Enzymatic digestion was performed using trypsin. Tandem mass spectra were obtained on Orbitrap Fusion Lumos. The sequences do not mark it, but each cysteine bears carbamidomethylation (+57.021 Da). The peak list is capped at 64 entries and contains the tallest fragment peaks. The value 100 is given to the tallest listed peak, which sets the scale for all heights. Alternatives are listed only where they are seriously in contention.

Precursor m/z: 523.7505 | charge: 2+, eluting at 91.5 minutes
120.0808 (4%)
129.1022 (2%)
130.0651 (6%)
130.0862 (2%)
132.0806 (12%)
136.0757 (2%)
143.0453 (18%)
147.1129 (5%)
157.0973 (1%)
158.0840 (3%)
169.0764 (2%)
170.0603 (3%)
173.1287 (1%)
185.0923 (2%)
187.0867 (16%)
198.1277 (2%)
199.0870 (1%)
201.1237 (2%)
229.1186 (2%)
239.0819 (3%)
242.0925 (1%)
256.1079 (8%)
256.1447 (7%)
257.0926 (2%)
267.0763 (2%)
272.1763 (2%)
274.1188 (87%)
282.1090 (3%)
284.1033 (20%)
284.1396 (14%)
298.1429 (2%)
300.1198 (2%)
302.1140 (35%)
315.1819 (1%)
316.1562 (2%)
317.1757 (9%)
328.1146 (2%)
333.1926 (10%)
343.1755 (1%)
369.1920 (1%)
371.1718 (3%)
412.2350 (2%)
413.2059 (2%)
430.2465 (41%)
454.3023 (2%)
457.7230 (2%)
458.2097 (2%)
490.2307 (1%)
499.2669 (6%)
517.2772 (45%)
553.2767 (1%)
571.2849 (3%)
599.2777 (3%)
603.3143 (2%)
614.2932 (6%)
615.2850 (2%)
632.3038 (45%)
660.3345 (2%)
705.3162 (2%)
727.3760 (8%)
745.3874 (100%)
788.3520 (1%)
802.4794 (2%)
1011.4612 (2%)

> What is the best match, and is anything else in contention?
{"DWLDSPWK": "99%"}

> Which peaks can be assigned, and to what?
y1-H2O 129.10, y1-NH3 130.09, y1 147.11, int SP-CO 157.10, int SP 185.09, int LD-CO 201.12, int LD 229.12, int PW-CO 256.14, a2 274.12, int DSP-H2O 282.11, b2-H2O 284.10, int PW 284.14, int DSP 300.12, b2 302.11, y2-H2O 315.18, y2 333.19, int SPW 371.17, y3-H2O 412.24, int LDSP 413.21, y3 430.25, y7-NH3^2 457.72, y4-H2O 499.27, y4 517.28, y5-H2O 614.29, y5 632.30, y6-H2O 727.38, y6 745.39

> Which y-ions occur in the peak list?
y1, y2, y3, y4, y5 and y6.

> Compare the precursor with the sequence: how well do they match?
The deviation from the calculated m/z of 523.7507 is -0.4 ppm.